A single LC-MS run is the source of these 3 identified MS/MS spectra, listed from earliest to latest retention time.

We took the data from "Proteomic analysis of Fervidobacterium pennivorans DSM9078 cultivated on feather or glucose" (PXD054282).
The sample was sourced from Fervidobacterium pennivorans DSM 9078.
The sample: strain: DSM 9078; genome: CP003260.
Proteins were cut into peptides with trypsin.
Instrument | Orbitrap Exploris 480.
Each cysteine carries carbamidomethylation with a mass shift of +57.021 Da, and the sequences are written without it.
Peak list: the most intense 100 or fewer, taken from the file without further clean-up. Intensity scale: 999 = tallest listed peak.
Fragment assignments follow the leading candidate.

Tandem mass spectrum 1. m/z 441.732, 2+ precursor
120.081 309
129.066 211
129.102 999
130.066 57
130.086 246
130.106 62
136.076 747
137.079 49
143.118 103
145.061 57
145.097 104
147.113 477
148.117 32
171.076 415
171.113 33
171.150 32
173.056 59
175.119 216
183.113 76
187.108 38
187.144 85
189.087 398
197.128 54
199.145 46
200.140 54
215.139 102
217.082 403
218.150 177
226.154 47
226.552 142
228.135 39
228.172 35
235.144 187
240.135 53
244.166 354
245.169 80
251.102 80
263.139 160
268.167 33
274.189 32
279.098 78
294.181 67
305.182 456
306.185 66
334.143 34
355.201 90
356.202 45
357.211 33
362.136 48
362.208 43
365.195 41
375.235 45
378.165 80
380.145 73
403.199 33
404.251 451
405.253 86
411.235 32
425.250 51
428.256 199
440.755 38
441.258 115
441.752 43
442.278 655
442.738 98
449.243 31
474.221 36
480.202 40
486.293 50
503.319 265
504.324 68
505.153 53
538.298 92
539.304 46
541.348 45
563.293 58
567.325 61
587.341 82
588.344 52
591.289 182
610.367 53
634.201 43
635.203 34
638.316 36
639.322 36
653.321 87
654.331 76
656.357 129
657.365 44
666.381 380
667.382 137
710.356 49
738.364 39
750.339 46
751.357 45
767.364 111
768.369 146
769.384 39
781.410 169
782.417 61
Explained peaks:
y1: 147.113
y2: 218.150
y3: 305.182
y4: 404.251
y5: 503.319
y6: 666.381
y7: 781.410
b2: 217.082
b3: 380.145
y1-18: 129.102
y1-17: 130.086
y2-18: 200.140
y5-17: 486.293
b3-18: 362.136
a2: 189.087
int(VVSA): 357.211
int(YVV): 362.208
int(DYV): 378.165
int(YVVS): 449.243
imm(Y): 136.076
y1-18 M+1: 130.106
imm(Y) M+1: 137.079
y1 M+1: 148.117
y3 M+1: 306.185
y4 M+1: 405.253
y5 M+1: 504.324
y6 M+1: 667.382
y7 M+1: 782.417
Leading candidate: TDYVVSAK
Reliability: 0.99
Modifications: none | Molecular formula: C39H63N9O14 | Calculated monoisotopic mass: 881.4494 Da | From protein: NAD kinase (nadK, H9UAJ3) | Taxon: Fervidobacterium pennivorans
Likely also present: INDYTVR [z=2] - y1 175.119, b2 228.135, y2 274.189, y3 375.235, y4 538.298, y5 653.321, y6 767.364

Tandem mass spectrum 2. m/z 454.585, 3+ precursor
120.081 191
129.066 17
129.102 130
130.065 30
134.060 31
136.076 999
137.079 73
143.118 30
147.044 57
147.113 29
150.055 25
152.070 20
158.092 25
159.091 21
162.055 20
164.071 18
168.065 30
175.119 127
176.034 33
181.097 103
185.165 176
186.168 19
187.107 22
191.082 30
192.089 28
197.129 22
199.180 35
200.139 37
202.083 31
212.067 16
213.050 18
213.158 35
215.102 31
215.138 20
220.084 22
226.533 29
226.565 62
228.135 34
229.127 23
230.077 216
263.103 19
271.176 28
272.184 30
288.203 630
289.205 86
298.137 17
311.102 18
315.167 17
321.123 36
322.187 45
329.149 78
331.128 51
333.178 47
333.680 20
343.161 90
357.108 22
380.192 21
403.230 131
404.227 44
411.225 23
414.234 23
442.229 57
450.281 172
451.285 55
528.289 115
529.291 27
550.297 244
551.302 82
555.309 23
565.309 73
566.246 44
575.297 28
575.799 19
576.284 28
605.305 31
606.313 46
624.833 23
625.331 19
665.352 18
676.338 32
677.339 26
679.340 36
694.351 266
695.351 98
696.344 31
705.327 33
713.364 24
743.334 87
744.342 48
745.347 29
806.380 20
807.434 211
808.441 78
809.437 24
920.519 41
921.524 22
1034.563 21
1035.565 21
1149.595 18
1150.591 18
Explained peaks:
y1: 147.113
y3: 450.281
y4: 565.309
y5: 694.351
y6: 807.434
y7: 920.519
y8: 1034.563
y9: 1149.595
y9^2: 575.297
y10^2: 624.833
b2: 213.158
b4: 442.229
b5: 555.309
y1-18: 129.102
y5-18: 676.338
a2: 185.165
a4: 414.234
int(DNL): 343.161
imm(F): 120.081
a2 M+1: 186.168
y3 M+1: 451.285
y9^2 M+1: 575.799
y10^2 M+1: 625.331
y5-18 M+1: 677.339
y5 M+1: 695.351
y6 M+1: 808.441
y6 M+2: 809.437
y7 M+1: 921.524
y8 M+1: 1035.565
y9 M+1: 1150.591
Leading candidate: IVDNLIEDFRK
Reliability: 0.99
Modifications: none | Molecular formula: C61H100N16O19 | Calculated monoisotopic mass: 1360.7351 Da | From protein: Uncharacterized protein (Ferpe_1543, H9UDL7) | Taxon: Fervidobacterium pennivorans

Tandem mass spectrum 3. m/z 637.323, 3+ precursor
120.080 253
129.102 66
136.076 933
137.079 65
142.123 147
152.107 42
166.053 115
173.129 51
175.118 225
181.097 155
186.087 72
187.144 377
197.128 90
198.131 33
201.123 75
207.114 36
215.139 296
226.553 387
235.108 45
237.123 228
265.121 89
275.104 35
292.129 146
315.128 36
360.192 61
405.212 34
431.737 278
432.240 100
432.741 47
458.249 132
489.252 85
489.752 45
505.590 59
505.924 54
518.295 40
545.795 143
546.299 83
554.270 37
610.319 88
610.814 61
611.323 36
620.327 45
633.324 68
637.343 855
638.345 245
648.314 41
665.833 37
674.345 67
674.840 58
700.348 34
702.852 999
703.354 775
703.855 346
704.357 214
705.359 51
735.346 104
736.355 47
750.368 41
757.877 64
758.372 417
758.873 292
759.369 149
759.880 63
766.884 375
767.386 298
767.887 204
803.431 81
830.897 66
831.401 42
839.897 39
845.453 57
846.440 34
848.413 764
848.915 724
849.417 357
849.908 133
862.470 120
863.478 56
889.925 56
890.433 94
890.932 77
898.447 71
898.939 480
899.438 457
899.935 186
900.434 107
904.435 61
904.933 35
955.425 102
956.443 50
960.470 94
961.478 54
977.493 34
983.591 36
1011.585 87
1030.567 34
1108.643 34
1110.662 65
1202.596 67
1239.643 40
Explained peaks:
y1: 175.118
y3: 458.249
y6: 862.470
y6^2: 431.737
y7: 977.493
y7^2: 489.252
y8^2: 545.795
y9^2: 610.319
y10^2: 674.345
y11^2: 702.852
y12^2: 766.884
y13^2: 848.413
y14^2: 898.939
b2: 215.139
y6-17: 845.453
y7-17: 960.470
y9-17: 1202.596
y10-17^2: 665.833
y12-18^2: 757.877
y12-17^2: 758.372
y13-17^2: 839.897
y14-18^2: 889.925
y14-17^2: 890.433
b2-18: 197.128
b3-18: 360.192
a2: 187.144
int(QG): 186.087
int(TY-28): 237.123
int(TY): 265.121
int(YQ): 292.129
int(GQE): 315.128
imm(F): 120.080
imm(Y): 136.076
imm(Y) M+1: 137.079
y6^2 M+1: 432.240
y6^2 M+2: 432.741
y7^2 M+1: 489.752
y8^2 M+1: 546.299
y10^2 M+1: 674.840
y11^2 M+1: 703.354
y11^2 M+2: 703.855
y12-17^2 M+1: 758.873
y12-17^2 M+2: 759.369
y12^2 M+1: 767.386
y12^2 M+2: 767.887
y13^2 M+1: 848.915
y13^2 M+2: 849.417
y6 M+1: 863.478
y14-17^2 M+1: 890.932
y14^2 M+1: 899.438
y14^2 M+2: 899.935
y14^2 M+3: 900.434
y7-17 M+1: 961.478
Leading candidate: ITYQGQEIDFTRPWR
Reliability: 0.99
Modifications: none | Molecular formula: C87H128N24O25 | Calculated monoisotopic mass: 1908.9482 Da | From protein: Lysine--tRNA ligase (lysS, H9UDF1) | Taxon: Fervidobacterium pennivorans
Likely also present: VTLEKTPPELVADITER [z=3] - b2 201.123, y3 405.212, y4 518.295, y5 633.324, y6 704.357